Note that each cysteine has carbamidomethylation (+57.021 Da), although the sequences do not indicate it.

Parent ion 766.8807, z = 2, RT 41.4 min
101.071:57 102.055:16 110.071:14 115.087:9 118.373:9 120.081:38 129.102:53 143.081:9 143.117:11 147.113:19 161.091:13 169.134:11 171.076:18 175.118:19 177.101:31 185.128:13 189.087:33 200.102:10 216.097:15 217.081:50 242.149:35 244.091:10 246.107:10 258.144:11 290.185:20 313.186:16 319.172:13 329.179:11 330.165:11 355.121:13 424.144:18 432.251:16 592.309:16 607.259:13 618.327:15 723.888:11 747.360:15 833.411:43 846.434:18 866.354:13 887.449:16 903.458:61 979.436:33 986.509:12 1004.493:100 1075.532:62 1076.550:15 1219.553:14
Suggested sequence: SELQATGVEADISGR - confident
PTMs: none; Molecular formula: C62H105N19O26; Backbone bonds with an ion: 11 of 14; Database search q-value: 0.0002; Residues the ladder does not order: S1-E2, A10-D11, S13-G14
Annotation: 175.118 is y1, 319.172 is y3, 432.251 is y4, 618.327 is y6, 747.360 is y7, 846.434 is y8, 903.458 is y9, 1004.493 is y10, 1075.532 is y11, 217.081 is b2, 330.165 is b3, 189.087 is a2, 258.144 is internal TGV, 313.186 is internal LQA, 329.179 is internal ATGV, 101.071 is imm(Q), 102.055 is imm(E)

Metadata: Digested with trypsin. Instrument: Q Exactive (fragmentation by HCD).